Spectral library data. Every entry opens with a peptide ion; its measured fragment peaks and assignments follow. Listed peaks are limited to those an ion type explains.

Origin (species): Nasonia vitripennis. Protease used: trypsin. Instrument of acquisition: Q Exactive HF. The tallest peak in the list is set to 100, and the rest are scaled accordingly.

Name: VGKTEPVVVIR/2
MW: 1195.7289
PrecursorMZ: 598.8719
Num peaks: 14
84.04 8 imm. E-H2O
84.08 25 imm. K-NH3
86.10 69 imm. L/I
102.06 9 imm. E
129.10 100 a2
175.12 29 y1
285.19 14 b3
386.24 13 b4
515.28 13 b5
520.83 17 y9(2+)
549.34 15 y10(2+)
682.46 64 y6
811.50 23 y7
912.55 50 y8
Confidence: secure

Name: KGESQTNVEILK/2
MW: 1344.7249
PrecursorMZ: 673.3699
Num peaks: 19
102.06 14 imm. E
129.10 100 y1-H2O
130.09 25 y1-NH3
147.11 55 y1
242.19 4 y2-H2O
260.20 36 y2
315.16 7 b3
373.28 13 y3
422.71 5 b8(2+)
664.36 11 precursor-H2O(2+)
664.86 18 precursor-H2O(2+) 13C
745.34 10 b7
816.48 5 y7
844.41 12 b8
973.46 40 b9
1031.57 12 y9
1086.54 40 b10
1199.62 18 b11
1217.63 24 y11
Confidence: secure

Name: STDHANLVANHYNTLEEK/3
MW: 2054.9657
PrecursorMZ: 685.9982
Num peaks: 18
147.11 93 y1
258.14 96 y2-H2O
276.16 79 y2
387.19 21 y3-H2O
512.21 22 b5
580.77 28 b11(2+)
626.25 29 b6
680.32 53 precursor-NH3(3+)
733.37 51 y6
739.33 63 b7
808.40 28 y14(2+)
808.90 44 y14(2+) 13C
838.40 64 b8
890.91 52 b16(2+)
896.44 100 y7
909.43 28 b9
1023.49 29 b10
1033.48 21 y8
Confidence: secure

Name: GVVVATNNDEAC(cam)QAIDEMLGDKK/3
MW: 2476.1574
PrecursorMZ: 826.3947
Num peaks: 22
171.15 26 VV-CO internal
199.14 14 VV internal
216.10 15 TN internal
256.17 100 b3
275.21 25 y2
287.13 18 ATN internal
355.24 19 b4
386.20 13 VATN internal
447.26 21 y4
560.35 12 y5
820.42 21 y7
918.91 14 y16(2+)
935.45 35 y8
975.94 18 y17(2+)
1026.46 39 y18(2+)
1048.54 24 y9
1053.46 21 y19-NH3(2+)
1061.97 46 y19(2+)
1111.51 23 y20(2+)
1119.57 25 y10
1407.66 22 y12
1478.69 14 y13
Confidence: secure

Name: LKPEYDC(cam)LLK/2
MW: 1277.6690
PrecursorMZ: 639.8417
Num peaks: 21
102.06 2 imm. E
129.10 100 y1-H2O
130.09 3 y1-NH3
136.08 6 imm. Y
147.11 7 y1
199.11 4 PE-CO internal
225.16 2 b2-NH3
227.10 6 PE internal
242.19 10 b2
260.20 2 y2
390.16 1 PEY internal
505.19 4 PEYD internal
519.25 22 y8(2+)
533.31 4 y4
583.30 4 y9(2+)
648.34 3 y5
778.30 4 PEYDC(cam)L internal
811.40 9 y6
940.44 5 y7
1019.48 2 b8
1037.49 48 y8
Confidence: secure